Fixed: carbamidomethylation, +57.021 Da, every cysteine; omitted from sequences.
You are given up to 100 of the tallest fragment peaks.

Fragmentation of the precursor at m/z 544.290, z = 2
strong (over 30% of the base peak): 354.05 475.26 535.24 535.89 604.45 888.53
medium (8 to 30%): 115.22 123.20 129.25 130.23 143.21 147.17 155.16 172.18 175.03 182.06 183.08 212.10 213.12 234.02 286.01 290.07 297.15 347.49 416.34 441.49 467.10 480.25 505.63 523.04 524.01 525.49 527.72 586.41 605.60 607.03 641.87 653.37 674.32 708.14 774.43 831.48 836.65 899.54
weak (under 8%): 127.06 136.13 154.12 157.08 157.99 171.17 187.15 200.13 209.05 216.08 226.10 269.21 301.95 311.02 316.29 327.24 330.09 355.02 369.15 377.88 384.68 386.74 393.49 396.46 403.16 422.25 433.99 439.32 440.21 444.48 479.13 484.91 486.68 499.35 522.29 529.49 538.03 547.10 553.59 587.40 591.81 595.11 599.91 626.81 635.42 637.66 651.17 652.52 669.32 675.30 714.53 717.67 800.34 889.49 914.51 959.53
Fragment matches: 147.17 is y1 +K, 234.02 is y2 +S, 347.49 is y3 +L, 475.26 is y5 +GA, 604.45 is y6 +E, 774.43 is y8 +GL, 831.48 is y9 +G, 416.34 is y9(2+), 888.53 is y10 +G, 959.53 is y11 +A, 480.25 is y11(2+), 200.13 is b2 +QA, 586.41 is y6-H2O, 182.06 is b2-H2O, 297.15 is b4-NH3, 354.05 is b5-NH3, 653.37 is b8-NH3, 172.18 is a2, 535.24 is precursor-H2O(2+), 355.02 is b5-NH3 13C, 605.60 is y6 13C, 889.49 is y10 13C
Putative peptide: QAGGGLEGALSK (99%)
Explained intensity: 39%; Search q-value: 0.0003; Measured neutral mass: 1086.565 Da; Order not fixed by the main ion series: G5-L6, G8-A9

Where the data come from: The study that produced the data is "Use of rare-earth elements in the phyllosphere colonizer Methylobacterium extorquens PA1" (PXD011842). Origin (species): Methylorubrum extorquens PA1. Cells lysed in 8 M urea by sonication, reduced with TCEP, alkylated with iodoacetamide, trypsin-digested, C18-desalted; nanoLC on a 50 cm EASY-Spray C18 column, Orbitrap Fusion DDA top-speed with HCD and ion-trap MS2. Conditions of this sample: strain: PA1; material: bacterial cells. Digest: trypsin. How were the spectra acquired? On Orbitrap Fusion, using HCD. MS2 resolution: low (0.5 m/z tolerance).